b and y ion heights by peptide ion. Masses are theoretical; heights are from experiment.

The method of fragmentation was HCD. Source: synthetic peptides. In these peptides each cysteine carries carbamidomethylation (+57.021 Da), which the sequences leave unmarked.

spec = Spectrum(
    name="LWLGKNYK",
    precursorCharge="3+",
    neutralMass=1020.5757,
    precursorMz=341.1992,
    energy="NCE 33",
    mz=[147.113,276.661,300.171,305.171,310.176,361.713,413.255,424.219,454.753,470.276,552.314,609.336,722.420],
    intensity=[32,2,34,8,36,11,17,56,1,1,13,100,30],
    label=["y1","y4²⁺","b2","y5²⁺","y2","y6²⁺","b3","y3","y7²⁺","b4","y4","y5","y6"]
)

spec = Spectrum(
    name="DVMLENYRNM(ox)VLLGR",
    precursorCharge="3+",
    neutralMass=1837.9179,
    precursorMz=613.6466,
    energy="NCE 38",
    mz=[175.119,215.103,232.140,345.224,346.143,458.309,487.782,557.377,569.313,626.335,690.856,747.398,804.400,812.919,818.455],
    intensity=[44,100,20,16,22,24,4,14,8,26,46,40,4,30,6],
    label=["y1","b2","y2","y3","b3","y4","y8²⁺","y5","y9²⁺","y10²⁺","y11²⁺","y12²⁺","b13²⁺","y13²⁺","y7"]
)

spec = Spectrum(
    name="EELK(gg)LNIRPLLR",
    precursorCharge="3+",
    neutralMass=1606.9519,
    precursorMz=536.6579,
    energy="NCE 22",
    mz=[175.119,259.092,327.724,372.177,384.266,441.288,497.830,498.340,555.817,614.314,618.899,675.441,739.962],
    intensity=[2,24,4,3,3,25,95,43,2,3,70,100,6],
    label=["y1","b2","y5²⁺","b3","y6²⁺","y7²⁺","y8²⁺","y4","b8²⁺","b4","y9²⁺","y10²⁺","y11²⁺"]
)

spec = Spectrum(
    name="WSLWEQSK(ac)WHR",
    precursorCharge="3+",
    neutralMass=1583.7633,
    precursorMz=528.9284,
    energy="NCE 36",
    mz=[156.593,175.119,249.632,274.119,312.178,334.685,378.201,387.203,442.230,498.257,506.752,599.791,656.333,668.363,699.849,702.325,755.395,883.453,1012.496,1198.575],
    intensity=[2,67,3,13,61,5,9,9,10,92,18,40,12,41,14,2,99,86,100,28],
    label=["y2²⁺","y1","y3²⁺","b2","y2","y4²⁺","y5²⁺","b3","y6²⁺","y3","y7²⁺","y8²⁺","y9²⁺","y4","y10²⁺","b5","y5","y6","y7","y8"]
)

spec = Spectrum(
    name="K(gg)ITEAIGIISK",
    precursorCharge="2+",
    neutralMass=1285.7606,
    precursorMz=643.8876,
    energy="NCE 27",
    mz=[147.113,234.145,347.229,356.229,457.277,460.313,470.777,517.334,586.320,630.419,657.357,701.456,770.441,827.462,830.498,931.546,940.546,1044.630,1053.630,1140.662],
    intensity=[4,15,14,24,9,2,1,14,4,7,4,10,10,6,14,100,15,10,10,2],
    label=["y1","y2","y3","b2","b3","y4","b8²⁺","y5","b4","y6","b5","y7","b6","b7","y8","y9","b8","y10","b9","b10"]
)

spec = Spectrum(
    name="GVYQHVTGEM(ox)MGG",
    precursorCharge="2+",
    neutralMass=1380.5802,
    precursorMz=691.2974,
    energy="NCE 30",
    mz=[133.061,157.097,264.101,320.160,411.137,448.219,486.233,559.750,585.278,684.346,698.248,785.394,842.416,934.376,971.458,1118.494],
    intensity=[16,15,69,8,32,6,33,64,34,67,6,57,22,10,85,100],
    label=["y2","b2","y3","b3","y4","b4","b9²⁺","b10²⁺","b5","b6","y7","b7","b8","y9","b9","b10"]
)

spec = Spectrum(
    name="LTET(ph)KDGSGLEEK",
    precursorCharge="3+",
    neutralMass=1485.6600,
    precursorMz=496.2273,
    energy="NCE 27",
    mz=[147.113,203.103,215.139,276.155,331.671,405.198,413.173,481.743,518.282,572.250,575.304,636.771,662.336,687.295,719.357,834.384,962.479,969.392],
    intensity=[9,2,26,14,3,8,3,7,6,3,18,17,8,100,14,18,3,4],
    label=["y1","y3²⁺","b2","y2","y6²⁺","y3","b7²⁺","y9²⁺","y4","y10²⁺","y5","y11²⁺","y6","y12²⁺","y7","y8","y9","b9"]
)

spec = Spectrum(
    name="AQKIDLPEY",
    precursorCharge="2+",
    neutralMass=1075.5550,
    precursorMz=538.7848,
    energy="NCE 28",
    mz=[182.081,200.103,311.124,328.198,335.200,383.727,408.177,439.237,441.282,448.248,503.266,521.261,556.309,669.393,749.372,766.446,877.467,895.488,1005.525],
    intensity=[84,24,9,6,2,16,100,2,15,11,2,13,25,94,2,8,34,47,1],
    label=["y1","b2","y2","b3","b6²⁺","b7²⁺","y3","y7²⁺","b4","b8²⁺","y8²⁺","y4","b5","b6","y6","b7","y7","b8","y8"]
)

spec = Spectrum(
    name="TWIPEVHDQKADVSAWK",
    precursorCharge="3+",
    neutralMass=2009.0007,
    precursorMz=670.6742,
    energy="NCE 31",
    mz=[147.113,288.134,333.192,401.218,404.229,491.261,590.330,642.820,692.354,705.357,756.876,776.394,805.402,861.944,904.489,1032.547,1147.574,1284.633],
    intensity=[6,82,9,3,3,5,7,11,13,4,4,6,100,29,3,4,6,5],
    label=["y1","b2","y2","b3","y3","y4","y5","y11²⁺","y12²⁺","y6","y13²⁺","y7","y14²⁺","y15²⁺","y8","y9","y10","y11"]
)

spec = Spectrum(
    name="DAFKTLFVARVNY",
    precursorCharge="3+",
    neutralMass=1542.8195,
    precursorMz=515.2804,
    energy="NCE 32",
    mz=[182.081,187.071,296.124,334.140,338.687,361.203,462.235,551.294,563.282,575.324,605.851,622.331,624.859,676.366,679.385,681.880,721.399,823.435,868.468,981.552,1082.599],
    intensity=[15,12,3,5,2,2,5,12,12,8,3,100,3,25,4,7,58,15,14,3,6],
    label=["y1","b2","y2","b3","b6²⁺","y6²⁺","b4","y4","b5","b10²⁺","y10²⁺","y5","b11²⁺","b6","y11²⁺","b12²⁺","y6","b7","y7","y8","y9"]
)